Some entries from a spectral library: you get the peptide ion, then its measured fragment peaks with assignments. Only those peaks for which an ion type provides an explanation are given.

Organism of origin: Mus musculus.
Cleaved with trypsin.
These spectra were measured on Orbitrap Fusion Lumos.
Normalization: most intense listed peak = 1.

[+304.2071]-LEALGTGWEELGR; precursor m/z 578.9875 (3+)
[158.093,0.146] (y1-NH3); [159.093,0.446] (immonium W); [175.120,0.148] (y1); [232.142,0.176] (y2); [345.224,0.233] (y3)
[418.299,0.258] (b1); [474.269,0.389] (y4); [547.341,0.809] (b2); [603.311,0.511] (y5); [618.379,1.000] (b3)
[731.463,0.214] (b4); [788.488,0.188] (b5); [789.394,0.174] (y6); [846.407,0.410] (y7)
How sure: 99%

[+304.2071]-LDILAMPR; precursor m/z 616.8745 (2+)
[104.053,0.083] (immonium M); [112.088,0.081] (immonium R-NH3); [158.093,0.094] (y1-NH3); [175.120,0.303] (y1); [255.146,0.431] (y2-NH3)
[272.173,0.283] (y2); [298.213,0.065] (internal ILA); [305.215,0.149] (cleaved tag); [342.204,0.075] (y6-NH3^2+); [386.187,0.082] (y3-NH3)
[390.305,0.094] (a1); [403.214,0.092] (y3); [413.240,0.062] (internal DILA); [418.301,0.236] (b1); [474.253,0.098] (y4)
[533.327,0.353] (b2); [587.339,0.110] (y5); [646.414,0.483] (b3); [700.421,1.000] (y6); [759.497,0.312] (b4)
[798.421,0.047] (y7-NH3); [815.450,0.134] (y7); [830.534,0.284] (b5)
How sure: 99%

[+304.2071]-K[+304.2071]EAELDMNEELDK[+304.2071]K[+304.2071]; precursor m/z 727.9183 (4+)
[305.216,0.465] (cleaved tag); [369.265,0.111] (b1^2+); [433.785,0.152] (b2^2+); [442.318,0.388] (y2^2+); [451.322,0.651] (y1)
[469.302,0.103] (b3^2+); [499.830,0.107] (y3^2+); [533.826,0.513] (b4^2+); [556.368,0.163] (y4^2+); [590.368,0.140] (b5^2+)
[620.893,0.119] (y5^2+); [647.882,1.000] (b6^2+); [713.409,0.141] (b7^2+); [737.523,0.107] (b1); [770.429,0.210] (b8^2+)
[807.958,0.186] (y8^2+); [834.946,0.195] (b9^2+); [899.468,0.101] (b10^2+); [998.648,0.121] (y3); [1013.517,0.114] (b12^2+)
[1066.634,0.142] (b4); [1294.732,0.381] (b6)
How sure: 99%

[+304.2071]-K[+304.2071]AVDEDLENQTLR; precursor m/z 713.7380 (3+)
[101.072,0.070] (immonium Q); [158.094,0.116] (y1-NH3); [175.120,0.513] (y1); [271.178,0.063] (y2-NH3); [288.204,0.147] (y2)
[305.216,0.208] (cleaved tag); [369.265,0.140] (b1^2+); [389.250,0.100] (y3); [404.783,0.125] (b2^2+); [454.316,0.117] (b3^2+)
[511.833,0.201] (b4^2+); [614.331,0.076] (y5-NH3); [631.356,0.398] (y5); [633.866,0.448] (b6^2+); [690.408,0.203] (b7^2+)
[754.934,0.126] (b8^2+); [760.406,0.085] (y6); [811.951,0.151] (b9^2+); [873.479,1.000] (y7); [988.511,0.183] (y8)
[1099.547,0.109] (y9-H2O); [1117.554,0.741] (y9); [1232.594,0.245] (y10); [1331.657,0.205] (y11); [1402.689,0.361] (y12)
How sure: 99%